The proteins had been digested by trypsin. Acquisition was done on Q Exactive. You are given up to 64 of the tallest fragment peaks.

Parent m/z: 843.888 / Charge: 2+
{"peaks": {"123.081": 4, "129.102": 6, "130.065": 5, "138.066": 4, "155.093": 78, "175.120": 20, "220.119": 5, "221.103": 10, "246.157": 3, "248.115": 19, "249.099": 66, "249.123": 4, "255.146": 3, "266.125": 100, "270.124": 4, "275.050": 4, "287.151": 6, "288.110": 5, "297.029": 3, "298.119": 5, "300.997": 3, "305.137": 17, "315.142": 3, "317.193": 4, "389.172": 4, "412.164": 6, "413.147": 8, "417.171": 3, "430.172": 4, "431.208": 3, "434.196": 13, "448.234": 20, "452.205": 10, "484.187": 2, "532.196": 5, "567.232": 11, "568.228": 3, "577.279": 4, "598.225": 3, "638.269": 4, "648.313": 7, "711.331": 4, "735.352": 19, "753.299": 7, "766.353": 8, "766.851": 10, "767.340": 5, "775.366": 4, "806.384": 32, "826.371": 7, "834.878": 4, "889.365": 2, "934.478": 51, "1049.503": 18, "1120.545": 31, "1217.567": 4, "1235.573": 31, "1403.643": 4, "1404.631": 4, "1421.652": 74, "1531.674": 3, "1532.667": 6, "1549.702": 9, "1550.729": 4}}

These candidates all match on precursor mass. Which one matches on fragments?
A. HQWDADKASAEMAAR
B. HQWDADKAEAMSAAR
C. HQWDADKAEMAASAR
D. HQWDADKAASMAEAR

The answer is HQWDADKASAEMAAR, option A. The counts of b and y ions that match are 21 for A, 18 for B, 17 for C and 18 for D.

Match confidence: very high
Fragment annotation: y_1 (175.120); y_2 (246.157); y_3 (317.193); y_4 (448.234); y_5 (577.279); y_6 (648.313); y_7 (735.352); y_8 (806.384); y_9 (934.478); y_10 (1049.503); y_11 (1120.545); y_12 (1235.573); y_13 (1421.652); y_13++ (711.331); y_14 (1549.702); y_14++ (775.366); b_2 (266.125); b_3 (452.205); b_4 (567.232); b_5 (638.269); b_6 (753.299); y_4-NH3 (431.208); y_12-H2O (1217.567); y_13-H2O (1403.643); y_13-NH3 (1404.631); y_14-NH3 (1532.667); y_14-H2O++ (766.353); y_14-NH3++ (766.851); b_2-H2O (248.115); b_2-NH3 (249.099); b_3-H2O (434.196); precursor-H2O++ (834.878); int QWD (430.172)